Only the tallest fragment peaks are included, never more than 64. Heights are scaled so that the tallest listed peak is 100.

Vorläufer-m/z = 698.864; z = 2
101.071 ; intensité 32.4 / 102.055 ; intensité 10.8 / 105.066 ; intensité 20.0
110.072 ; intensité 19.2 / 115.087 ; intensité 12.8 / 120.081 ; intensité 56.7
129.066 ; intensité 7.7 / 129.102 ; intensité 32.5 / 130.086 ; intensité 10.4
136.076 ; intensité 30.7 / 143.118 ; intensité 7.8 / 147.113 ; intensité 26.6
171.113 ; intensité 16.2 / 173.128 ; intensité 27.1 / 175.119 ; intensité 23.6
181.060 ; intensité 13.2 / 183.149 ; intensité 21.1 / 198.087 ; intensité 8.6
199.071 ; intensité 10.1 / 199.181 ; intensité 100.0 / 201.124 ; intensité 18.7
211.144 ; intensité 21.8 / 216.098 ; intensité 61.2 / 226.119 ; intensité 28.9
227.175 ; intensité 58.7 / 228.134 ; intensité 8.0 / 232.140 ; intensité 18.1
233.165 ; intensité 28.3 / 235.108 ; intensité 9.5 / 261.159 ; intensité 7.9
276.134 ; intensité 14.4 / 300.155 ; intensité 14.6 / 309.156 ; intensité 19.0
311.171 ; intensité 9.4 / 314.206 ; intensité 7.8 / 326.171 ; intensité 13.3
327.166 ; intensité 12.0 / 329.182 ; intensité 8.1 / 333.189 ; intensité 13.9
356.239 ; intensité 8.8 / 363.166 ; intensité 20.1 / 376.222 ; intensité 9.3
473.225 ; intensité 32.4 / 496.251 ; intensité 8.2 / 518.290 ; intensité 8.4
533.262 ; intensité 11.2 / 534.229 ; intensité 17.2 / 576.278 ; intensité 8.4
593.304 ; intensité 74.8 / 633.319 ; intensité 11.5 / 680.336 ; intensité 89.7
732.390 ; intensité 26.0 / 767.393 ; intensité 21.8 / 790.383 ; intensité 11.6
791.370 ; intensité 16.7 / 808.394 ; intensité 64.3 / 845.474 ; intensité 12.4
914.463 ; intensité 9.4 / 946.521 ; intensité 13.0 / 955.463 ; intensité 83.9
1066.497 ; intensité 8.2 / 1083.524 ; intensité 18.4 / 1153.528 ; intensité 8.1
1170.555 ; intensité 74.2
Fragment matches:
mz,ion
101.071,imm(Q)
120.081,imm(F)
136.076,imm(Y)
173.128,int LS-28
175.119,y1
198.087,int SQ-18
199.181,a2
201.124,int LS
216.098,int SQ
227.175,b2
232.140,y2
276.134,int QF
311.171,int LSQ-18
314.206,b3
329.182,int LSQ
333.189,y3
363.166,int SQF
496.251,y4
533.262,y9-18(2+)
576.278,y5-17
593.304,y5
633.319,y11-18(2+)
680.336,y6
790.383,y7-18
791.370,y7-17
808.394,y7
955.463,y8
1066.497,y9-17
1083.524,y9
1153.528,y10-17
1170.555,y10
Peptide candidates: {"LLSQFQSPYTGR": "near certain, 99%"}
Theoretical neutral mass: 1395.7147 Da
Bonds covered: 10 of 11
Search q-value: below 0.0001
Protein: GEO10172p1 (mRpS18C, Q9VA81)
Position in protein: 72-83

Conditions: Sample: Drosophila melanogaster. The proteins were cleaved with trypsin. The instrument was Q Exactive, and the fragmentation method was HCD.